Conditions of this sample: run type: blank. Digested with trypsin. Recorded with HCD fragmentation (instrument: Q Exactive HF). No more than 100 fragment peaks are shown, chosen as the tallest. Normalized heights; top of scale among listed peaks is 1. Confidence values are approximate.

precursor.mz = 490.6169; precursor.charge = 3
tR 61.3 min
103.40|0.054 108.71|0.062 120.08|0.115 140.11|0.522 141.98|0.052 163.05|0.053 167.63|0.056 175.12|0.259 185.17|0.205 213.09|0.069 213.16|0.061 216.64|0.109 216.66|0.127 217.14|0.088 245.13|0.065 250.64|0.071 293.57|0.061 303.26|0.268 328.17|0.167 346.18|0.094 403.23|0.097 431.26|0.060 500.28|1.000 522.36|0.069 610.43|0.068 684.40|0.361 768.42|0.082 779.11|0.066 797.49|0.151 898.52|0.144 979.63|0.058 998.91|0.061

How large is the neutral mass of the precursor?
Computed: 1468.829 Da. Method: (m/z − 1.00728) × 3.

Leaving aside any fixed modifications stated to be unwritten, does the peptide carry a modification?
Yes. Mods: propionylation on K8.

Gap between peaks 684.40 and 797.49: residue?
Gap 113.09: leucine or isoleucine (L/I), residue mass 113.08.

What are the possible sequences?
VLDPFTIK[Propionyl]PLDR
Match confidence: 90%

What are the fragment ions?
500.28  y4
684.40  y5
175.12  y1
185.17  a2
328.17  int(PFT-H2O)
797.49  y6
120.08  Imm-F
403.23  y3
346.18  int(PFT)
217.14  int(PF-CO)
768.42  b7-H2O
250.64  y4 2+
213.09  int(DP)
245.13  int(PF)
213.16  b2

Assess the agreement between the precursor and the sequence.
The mass error is -0.1 ppm, as the calculated m/z is 490.6169.

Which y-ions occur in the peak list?
y1, y3, y4, y5 and y6.

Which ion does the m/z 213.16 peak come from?
m/z 213.16 is due to b2, that is, the first 2 residues (VL), charge 1+.

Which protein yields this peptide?
Transketolase (TKT, P29401), residues 531 to 542.